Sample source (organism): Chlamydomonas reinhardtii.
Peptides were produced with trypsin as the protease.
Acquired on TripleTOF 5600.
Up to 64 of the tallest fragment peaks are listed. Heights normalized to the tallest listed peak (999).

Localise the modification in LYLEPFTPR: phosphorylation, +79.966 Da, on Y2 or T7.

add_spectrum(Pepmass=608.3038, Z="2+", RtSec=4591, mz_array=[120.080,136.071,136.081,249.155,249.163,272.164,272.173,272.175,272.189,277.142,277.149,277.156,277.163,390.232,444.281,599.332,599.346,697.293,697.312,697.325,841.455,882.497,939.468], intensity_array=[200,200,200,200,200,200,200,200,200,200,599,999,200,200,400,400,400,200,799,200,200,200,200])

It is T7, and not Y2, that fits b2+ at 277.156, b3+ at 390.232 and y5+ at 697.312. The site of modification is T7; the peptide is LYLEPFT[Phospho]PR.

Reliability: 98%
Annotated peaks: {"120.08": "immonium F", "249.16": "a2+", "272.17": "y2+", "277.16": "b2+", "390.23": "b3+", "599.33": "y5-H3PO4+", "697.31": "y5+", "841.46": "y7-H3PO4+"}